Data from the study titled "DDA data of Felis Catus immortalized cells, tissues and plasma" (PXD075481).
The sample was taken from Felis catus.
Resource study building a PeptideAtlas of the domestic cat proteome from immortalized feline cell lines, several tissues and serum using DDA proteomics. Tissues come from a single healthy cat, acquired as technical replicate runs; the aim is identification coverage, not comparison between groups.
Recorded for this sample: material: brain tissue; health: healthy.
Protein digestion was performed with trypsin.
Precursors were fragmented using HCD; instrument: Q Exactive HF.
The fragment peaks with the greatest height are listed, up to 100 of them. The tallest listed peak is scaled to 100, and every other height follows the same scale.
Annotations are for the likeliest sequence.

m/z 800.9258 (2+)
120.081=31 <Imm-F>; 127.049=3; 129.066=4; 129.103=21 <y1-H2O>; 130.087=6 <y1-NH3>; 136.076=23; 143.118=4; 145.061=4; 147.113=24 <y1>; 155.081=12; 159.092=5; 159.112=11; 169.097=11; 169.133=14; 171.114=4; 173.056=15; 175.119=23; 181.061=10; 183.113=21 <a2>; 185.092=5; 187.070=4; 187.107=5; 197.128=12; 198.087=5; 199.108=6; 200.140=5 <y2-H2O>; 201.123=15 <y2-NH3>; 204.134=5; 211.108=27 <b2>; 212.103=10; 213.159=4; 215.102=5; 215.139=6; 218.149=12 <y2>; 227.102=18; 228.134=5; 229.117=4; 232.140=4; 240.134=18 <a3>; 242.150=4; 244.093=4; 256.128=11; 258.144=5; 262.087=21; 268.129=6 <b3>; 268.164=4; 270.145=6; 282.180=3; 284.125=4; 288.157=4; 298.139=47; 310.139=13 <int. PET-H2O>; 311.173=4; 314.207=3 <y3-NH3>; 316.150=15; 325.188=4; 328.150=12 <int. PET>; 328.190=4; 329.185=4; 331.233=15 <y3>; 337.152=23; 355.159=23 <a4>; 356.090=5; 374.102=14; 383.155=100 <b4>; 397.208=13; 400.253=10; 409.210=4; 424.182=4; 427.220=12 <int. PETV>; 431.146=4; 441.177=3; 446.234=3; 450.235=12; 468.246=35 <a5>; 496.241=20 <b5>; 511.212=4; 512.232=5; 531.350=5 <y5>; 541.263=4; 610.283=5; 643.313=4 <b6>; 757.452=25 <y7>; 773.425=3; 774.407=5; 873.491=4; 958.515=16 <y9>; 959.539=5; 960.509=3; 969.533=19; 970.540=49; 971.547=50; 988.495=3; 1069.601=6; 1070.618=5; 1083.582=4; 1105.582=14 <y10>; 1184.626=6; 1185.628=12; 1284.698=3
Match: [Gln->pyro-Glu]-QVGDIFSNPETVLAK
ID confidence: 99%
Alternatives: none
Modified residues: cyclisation to pyroglutamate on the N-terminus
Formula: C72H113N17O24
Theoretical neutral mass: 1599.8144 Da
Mass error: +14.1 ppm
Backbone bonds with an ion: 10 of 14
Protein: Exocyst complex component 5 (EXOC5, A0ABI7Y8L7)